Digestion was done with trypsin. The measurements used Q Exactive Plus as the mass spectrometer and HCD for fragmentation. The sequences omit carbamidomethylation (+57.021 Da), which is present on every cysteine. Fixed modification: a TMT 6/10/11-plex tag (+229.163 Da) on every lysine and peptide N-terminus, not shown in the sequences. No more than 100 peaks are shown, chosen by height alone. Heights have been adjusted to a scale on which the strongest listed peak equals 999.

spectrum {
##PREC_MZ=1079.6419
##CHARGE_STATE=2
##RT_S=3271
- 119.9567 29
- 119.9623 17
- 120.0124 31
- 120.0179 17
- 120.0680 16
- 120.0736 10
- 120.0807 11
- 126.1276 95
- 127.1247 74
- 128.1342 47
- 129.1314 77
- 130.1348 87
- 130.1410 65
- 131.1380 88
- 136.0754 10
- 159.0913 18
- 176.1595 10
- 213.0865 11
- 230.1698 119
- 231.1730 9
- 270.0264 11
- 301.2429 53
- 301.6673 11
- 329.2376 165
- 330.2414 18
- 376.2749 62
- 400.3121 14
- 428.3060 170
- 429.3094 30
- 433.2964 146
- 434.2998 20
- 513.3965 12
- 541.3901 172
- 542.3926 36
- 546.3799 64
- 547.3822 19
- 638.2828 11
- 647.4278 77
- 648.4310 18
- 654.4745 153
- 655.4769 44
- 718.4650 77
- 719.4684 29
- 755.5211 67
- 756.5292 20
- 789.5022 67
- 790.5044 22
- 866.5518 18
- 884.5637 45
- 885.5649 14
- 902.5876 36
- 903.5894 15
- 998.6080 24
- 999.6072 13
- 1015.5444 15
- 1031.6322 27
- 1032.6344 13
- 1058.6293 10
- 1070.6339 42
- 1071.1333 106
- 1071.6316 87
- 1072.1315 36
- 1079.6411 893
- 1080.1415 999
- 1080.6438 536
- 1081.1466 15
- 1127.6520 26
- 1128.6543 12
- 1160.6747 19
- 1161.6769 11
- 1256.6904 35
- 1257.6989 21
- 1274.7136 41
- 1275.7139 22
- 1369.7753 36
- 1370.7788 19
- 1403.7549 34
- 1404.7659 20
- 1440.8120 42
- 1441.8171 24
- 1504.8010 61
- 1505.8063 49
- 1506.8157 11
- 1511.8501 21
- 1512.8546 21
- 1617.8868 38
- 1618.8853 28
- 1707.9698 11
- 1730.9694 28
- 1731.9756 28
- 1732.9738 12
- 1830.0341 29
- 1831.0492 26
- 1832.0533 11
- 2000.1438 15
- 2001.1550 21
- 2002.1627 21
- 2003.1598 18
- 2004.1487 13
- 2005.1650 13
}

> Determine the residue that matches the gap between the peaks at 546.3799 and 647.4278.
The separation is 101.0479, consistent with threonine (T) at residue mass 101.0477.

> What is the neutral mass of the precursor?
Result 2157.269 Da; calc: (m/z − 1.00728) × 2.

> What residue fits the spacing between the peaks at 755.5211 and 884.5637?
Gap of 129.0426 observed, consistent with residue mass 129.0426 for glutamate (E).

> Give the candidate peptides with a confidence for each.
{"VVLLTENEELAATLGK": "99%"}

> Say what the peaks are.
reporter = 126.1276; reporter = 127.1247; reporter = 128.1342; reporter = 129.1314; reporter = 130.1348; reporter = 130.1410; reporter = 131.1380; cleaved tag = 230.1698; cleaved tag isotope = 231.1730; a1 = 301.2429; b1 = 329.2376; b1 isotope = 330.2414; y1 = 376.2749; a2 = 400.3121; b2 = 428.3060; b2 isotope = 429.3094; y2 = 433.2964; y2 isotope = 434.2998; a3 = 513.3965; b3 = 541.3901; b3 isotope = 542.3926; y3 = 546.3799; y3 isotope = 547.3822; y4 = 647.4278; y4 isotope = 648.4310; b4 = 654.4745; b4 isotope = 655.4769; y5 = 718.4650; y5 isotope = 719.4684; b5 = 755.5211; b5 isotope = 756.5292; y6 = 789.5022; y6 isotope = 790.5044; b6-H2O = 866.5518; b6 = 884.5637; b6 isotope = 885.5649; y7 = 902.5876; y7 isotope = 903.5894; b7 = 998.6080; b7 isotope = 999.6072; y8 = 1031.6322; y8 isotope = 1032.6344; prec-H2O++ = 1070.6339; prec-NH3++ = 1071.1333; prec-NH3++ isotope = 1071.6316; prec-NH3++ 2nd isotope = 1072.1315; prec++ = 1079.6411; prec++ isotope = 1080.1415; prec++ 2nd isotope = 1080.6438; prec++ 3rd isotope = 1081.1466; b8 = 1127.6520; b8 isotope = 1128.6543; y9 = 1160.6747; y9 isotope = 1161.6769; b9 = 1256.6904; b9 isotope = 1257.6989; y10 = 1274.7136; y10 isotope = 1275.7139; b10 = 1369.7753; b10 isotope = 1370.7788; y11 = 1403.7549; y11 isotope = 1404.7659; b11 = 1440.8120; b11 isotope = 1441.8171; y12 = 1504.8010; y12 isotope = 1505.8063; y12 2nd isotope = 1506.8157; b12 = 1511.8501; b12 isotope = 1512.8546; y13 = 1617.8868; y13 isotope = 1618.8853; b14-H2O = 1707.9698; y14 = 1730.9694; y14 isotope = 1731.9756; y14 2nd isotope = 1732.9738; y15 = 1830.0341; y15 isotope = 1831.0492; y15 2nd isotope = 1832.0533

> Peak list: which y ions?
y1, y2, y3, y4, y5, y6, y7, y8, y9, y10, y11, y12, y13, y14 and y15.

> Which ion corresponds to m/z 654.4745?
The ion observed at m/z 654.4745 is b4. It represents the first 4 residues (VVLL), charge 1+.

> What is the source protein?
Glycosyltransferase family 4 protein (E8L03_13020, A0ABX6NGW3), residues 343 to 358.